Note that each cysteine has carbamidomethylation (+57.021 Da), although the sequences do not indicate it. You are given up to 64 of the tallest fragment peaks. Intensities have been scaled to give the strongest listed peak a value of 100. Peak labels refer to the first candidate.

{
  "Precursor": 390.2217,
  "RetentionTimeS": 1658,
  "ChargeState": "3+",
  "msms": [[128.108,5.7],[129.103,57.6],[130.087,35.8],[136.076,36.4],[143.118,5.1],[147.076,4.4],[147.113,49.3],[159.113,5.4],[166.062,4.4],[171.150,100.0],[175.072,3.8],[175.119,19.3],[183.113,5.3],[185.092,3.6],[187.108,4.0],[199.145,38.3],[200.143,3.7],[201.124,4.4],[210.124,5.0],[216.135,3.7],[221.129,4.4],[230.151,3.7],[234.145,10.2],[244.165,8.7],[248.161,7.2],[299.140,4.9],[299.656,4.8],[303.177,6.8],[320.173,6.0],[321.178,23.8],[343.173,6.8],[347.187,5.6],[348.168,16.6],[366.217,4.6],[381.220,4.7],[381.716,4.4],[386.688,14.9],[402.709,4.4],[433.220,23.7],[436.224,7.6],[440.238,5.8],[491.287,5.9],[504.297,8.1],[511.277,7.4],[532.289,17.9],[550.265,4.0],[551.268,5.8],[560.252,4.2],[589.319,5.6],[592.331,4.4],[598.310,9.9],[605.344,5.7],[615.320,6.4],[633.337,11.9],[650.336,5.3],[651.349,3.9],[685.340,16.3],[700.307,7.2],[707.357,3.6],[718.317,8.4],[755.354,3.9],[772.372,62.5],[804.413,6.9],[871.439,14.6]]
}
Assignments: a2 171.150; y1 175.119; b2 199.145; y5 2+ 299.656; y2 303.177; y6 2+ 343.173; y7 2+ 386.688; y8 2+ 436.224; y3 440.238; y4 511.277; y5 598.310; y6 685.340; y7 772.372; y8 871.439
Hits: {"VVVVSSSAHQR": "99%"}
Elemental formula: C49H85N17O16
Monoisotopic mass: 1167.6360 Da
Precursor error: +6.2 ppm
Matched intensity: 39%
Backbone bonds with an ion: 9 of 10
From protein: Retinol dehydrogenase 13-like (A0A8R1WH10)
Protein positions: 172-182
Organism: Bombyx mori
Measured neutral mass: 1167.643 Da

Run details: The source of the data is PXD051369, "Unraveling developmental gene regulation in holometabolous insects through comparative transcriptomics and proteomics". Origin (species): Bombyx mori. Digested with trypsin. The spectra come from Orbitrap Exploris 480, and fragmentation was by HCD.